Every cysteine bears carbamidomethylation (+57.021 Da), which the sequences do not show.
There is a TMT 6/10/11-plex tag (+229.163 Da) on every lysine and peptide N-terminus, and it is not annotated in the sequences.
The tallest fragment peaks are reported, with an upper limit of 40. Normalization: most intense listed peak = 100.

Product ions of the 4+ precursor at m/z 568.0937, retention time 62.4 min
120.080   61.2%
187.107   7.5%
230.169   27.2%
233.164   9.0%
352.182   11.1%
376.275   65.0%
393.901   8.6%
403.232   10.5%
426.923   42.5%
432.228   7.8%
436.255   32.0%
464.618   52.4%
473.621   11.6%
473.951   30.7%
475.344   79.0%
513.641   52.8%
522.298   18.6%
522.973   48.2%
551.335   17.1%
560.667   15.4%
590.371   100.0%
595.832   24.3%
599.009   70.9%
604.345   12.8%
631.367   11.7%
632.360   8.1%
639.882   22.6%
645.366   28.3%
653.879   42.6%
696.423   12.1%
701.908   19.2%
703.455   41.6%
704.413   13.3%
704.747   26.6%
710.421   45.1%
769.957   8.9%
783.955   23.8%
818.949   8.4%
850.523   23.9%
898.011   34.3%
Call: SDRDKFVIFLDVK - very high
Modified residues: only the fixed ones; Molecular formula: C97[13C]12H176N21[15N]3O27; Theoretical neutral mass: 2268.3450 Da; Bonds covered: 9 of 12; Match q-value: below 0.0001; Protein match: Alpha-crystallin A chain (Cryaa, P24622); Species: Mus musculus; Measured neutral mass: 2268.346 Da; Order not shown by the fragments: S1-D2, R3-D4, K5-F6
Identified fragments: 376.275 (y1); 475.344 (y2); 590.371 (y3); 703.455 (y4); 850.523 (y5); 432.228 (b2); 352.182 (b4^2+); 604.345 (b6^2+); 403.232 (b6^3+); 653.879 (b7^2+); 436.255 (b7^3+); 710.421 (b8^2+); 473.951 (b8^3+); 783.955 (b9^2+); 522.973 (b9^3+); 560.667 (b10^3+); 898.011 (b11^2+); 599.009 (b11^3+); 522.298 (b5-NH3^2+); 595.832 (b6-NH3^2+); 645.366 (b7-NH3^2+); 701.908 (b8-NH3^2+); 120.080 (immonium F); 230.169 (whole tag)

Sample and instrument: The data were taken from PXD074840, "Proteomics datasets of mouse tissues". Sample source (organism): Mus musculus. The sample: strain: C57BL/6N; sex: male and female mixed in TMT set. Proteins were proteolysed with trypsin. Acquisition details: instrument Orbitrap Exploris 240, fragmentation HCD.